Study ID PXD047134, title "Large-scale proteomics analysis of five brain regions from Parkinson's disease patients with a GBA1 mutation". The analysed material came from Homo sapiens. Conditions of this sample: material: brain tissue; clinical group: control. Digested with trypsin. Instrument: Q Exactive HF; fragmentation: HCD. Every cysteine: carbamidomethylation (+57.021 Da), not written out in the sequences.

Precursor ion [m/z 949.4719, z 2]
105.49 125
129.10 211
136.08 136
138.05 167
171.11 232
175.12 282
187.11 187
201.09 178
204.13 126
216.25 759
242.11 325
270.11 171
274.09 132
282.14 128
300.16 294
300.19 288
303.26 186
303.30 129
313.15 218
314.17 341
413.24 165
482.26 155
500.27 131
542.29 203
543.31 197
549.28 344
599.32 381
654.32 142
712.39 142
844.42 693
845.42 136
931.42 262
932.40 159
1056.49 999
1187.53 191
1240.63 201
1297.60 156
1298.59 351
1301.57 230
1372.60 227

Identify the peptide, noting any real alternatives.
VAELLANMPDPTQDEVR
Chance of being right: 0.99
Other possibilities: nothing close

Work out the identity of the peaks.
171.11: b2, 175.12: y1, 282.14: b3-H2O, 300.16: b3, 314.17: internal AEL, 413.24: b4, 844.42: y7, 1056.49: y9, 1187.53: y10, 1301.57: y11, 1372.60: y12

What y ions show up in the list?
y1, y7, y9, y10, y11 and y12.

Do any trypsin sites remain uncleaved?
Zero missed sites.

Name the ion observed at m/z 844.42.
At m/z 844.42 the ion is y7, which denotes the last 7 residues (PTQDEVR), charge 1+.

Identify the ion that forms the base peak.
m/z 1056.49 is identified as y9, representing the last 9 residues (PDPTQDEVR), charge 1+.